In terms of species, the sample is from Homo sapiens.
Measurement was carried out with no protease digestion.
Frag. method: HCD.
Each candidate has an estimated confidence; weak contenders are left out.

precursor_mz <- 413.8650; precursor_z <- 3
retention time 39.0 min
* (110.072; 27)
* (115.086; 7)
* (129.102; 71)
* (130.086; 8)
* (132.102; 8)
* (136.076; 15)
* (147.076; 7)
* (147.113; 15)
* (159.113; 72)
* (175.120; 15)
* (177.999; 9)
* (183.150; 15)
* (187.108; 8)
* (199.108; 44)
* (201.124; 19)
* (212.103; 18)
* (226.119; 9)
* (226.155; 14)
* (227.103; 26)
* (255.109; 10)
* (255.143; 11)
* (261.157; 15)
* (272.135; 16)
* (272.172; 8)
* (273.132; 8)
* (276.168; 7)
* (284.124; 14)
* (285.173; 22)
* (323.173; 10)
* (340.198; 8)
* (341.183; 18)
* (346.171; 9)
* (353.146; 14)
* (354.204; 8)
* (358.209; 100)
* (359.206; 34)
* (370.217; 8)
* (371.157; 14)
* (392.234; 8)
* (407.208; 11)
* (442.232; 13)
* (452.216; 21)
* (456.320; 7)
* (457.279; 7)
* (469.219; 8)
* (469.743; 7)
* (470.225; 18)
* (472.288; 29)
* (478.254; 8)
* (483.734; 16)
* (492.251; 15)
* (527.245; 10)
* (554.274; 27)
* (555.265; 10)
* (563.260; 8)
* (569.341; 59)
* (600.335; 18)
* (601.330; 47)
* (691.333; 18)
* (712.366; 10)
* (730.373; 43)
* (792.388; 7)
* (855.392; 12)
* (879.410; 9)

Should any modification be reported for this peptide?
No, none to report.

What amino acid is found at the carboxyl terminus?
Methionine (M).

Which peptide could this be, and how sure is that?
SVSSSTHFTRM (near certain)

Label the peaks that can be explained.
110.07 is immonium H | 159.11 is a2 | 187.11 is b2 | 346.17 is y5++ | 407.21 is y3 | 483.73 is y8++ | 527.25 is y9++ | 554.27 is y4 | 691.33 is y5 | 792.39 is y6 | 879.41 is y7

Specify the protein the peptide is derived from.
Mitogen-activated protein kinase kinase kinase 1 (MAP3K1, Q13233), residues 842 to 852.

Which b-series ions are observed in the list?
b2.